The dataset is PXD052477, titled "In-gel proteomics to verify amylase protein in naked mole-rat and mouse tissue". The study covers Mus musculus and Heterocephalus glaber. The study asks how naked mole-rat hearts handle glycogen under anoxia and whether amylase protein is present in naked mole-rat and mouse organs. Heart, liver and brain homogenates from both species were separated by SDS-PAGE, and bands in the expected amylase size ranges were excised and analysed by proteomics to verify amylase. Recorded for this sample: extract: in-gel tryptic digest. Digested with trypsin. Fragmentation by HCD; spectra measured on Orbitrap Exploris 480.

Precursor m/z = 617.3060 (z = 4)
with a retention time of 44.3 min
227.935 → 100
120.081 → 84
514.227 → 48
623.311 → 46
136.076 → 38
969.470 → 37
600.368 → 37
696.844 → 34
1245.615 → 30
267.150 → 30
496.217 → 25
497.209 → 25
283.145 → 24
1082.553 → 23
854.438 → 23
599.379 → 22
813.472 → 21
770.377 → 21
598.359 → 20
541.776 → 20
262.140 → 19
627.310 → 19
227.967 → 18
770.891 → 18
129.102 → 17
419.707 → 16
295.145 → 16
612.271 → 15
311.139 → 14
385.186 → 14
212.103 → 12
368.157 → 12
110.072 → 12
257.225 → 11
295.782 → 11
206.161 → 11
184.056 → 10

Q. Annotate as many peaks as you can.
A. {"y2": 262.140, "y7": 854.438, "y8": 969.470, "y9": 1082.553, "y9(2+)": 541.776, "y10": 1245.615, "y10(2+)": 623.311, "y11(2+)": 696.844, "y12(2+)": 770.377, "b4": 385.186, "b5": 514.227, "b6": 627.310, "y1-H2O": 129.102, "b4-NH3": 368.157, "b5-H2O": 496.217, "int FF-CO": 267.150, "int FY-CO": 283.145, "int FF": 295.145, "int FY": 311.139, "imm H": 110.072, "imm F": 120.081, "imm Y": 136.076}

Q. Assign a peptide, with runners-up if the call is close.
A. QGAQEIQTAFFYLDTHPKEDK (99%)

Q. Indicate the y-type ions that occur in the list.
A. y2, y7, y8, y9, y10, y11 and y12.

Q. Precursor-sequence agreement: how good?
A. Expected m/z 617.3039; deviation +3.5 ppm.

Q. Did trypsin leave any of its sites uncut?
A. Yes, 1: after K18.